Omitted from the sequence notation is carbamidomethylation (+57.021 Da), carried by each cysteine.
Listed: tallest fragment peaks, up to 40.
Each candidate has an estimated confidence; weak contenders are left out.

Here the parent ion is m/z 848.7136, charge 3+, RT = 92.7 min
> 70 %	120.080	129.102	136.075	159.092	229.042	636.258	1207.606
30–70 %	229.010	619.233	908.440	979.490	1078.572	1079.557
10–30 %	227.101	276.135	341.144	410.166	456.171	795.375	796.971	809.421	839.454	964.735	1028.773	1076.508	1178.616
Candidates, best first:
- KGFYPSDIAVEWESNGQPENNY, 90%
Intensity explained: 59%; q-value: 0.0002; Observed mass: 2543.119 Da
Labelled peaks:
mz,ion
636.258,y5
1207.606,b11
120.080,imm F
159.092,imm W
136.075,imm Y
979.490,b9
908.440,b8
1078.572,b10
619.233,y5-17
795.375,b7
341.144,PEN internal
227.101,PE internal
410.166,y3

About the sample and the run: The sample material stems from Homo sapiens. Protease used: Lys-N. Instrument = Orbitrap Eclipse; fragmentation = HCD.